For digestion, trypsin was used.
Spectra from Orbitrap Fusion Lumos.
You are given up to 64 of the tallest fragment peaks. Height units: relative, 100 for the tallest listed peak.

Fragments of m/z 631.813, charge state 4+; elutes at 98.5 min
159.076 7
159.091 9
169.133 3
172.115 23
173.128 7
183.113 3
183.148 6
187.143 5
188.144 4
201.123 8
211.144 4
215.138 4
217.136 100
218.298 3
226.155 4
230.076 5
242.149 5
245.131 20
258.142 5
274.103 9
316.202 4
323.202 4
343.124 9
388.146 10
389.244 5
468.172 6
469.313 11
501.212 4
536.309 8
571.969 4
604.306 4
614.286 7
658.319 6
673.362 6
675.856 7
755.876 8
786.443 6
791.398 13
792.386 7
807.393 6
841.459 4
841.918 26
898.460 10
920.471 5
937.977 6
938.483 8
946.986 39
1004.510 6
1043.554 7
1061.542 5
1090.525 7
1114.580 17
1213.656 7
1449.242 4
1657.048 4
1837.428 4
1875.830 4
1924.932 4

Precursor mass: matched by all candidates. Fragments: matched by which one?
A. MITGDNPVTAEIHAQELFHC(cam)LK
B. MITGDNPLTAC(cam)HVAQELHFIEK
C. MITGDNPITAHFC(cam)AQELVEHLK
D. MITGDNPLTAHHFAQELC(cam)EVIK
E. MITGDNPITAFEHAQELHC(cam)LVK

The answer is B. Matches among the b and y ions: 4 for A, 15 for B, 7 for C, 7 for D and 7 for E.

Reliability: very strong
Peak annotations:
389.244 → y3
536.309 → y4
673.362 → y5
786.443 → y6
1043.554 → y8
1114.580 → y9
1213.656 → y10
675.856 → y11^2+
755.876 → y12^2+
791.398 → y13^2+
841.918 → y14^2+
898.460 → y15^2+
946.986 → y16^2+
1061.542 → y18^2+
245.131 → b2
258.142 → y2-H2O
937.977 → y16-H2O^2+
938.483 → y16-NH3^2+
217.136 → a2
159.076 → int(TG)
183.148 → int(PL-CO)
187.143 → int(IT-CO)
211.144 → int(PL)
215.138 → int(IT)
230.076 → int(DN)
274.103 → int(TGD)
388.146 → int(TGDN)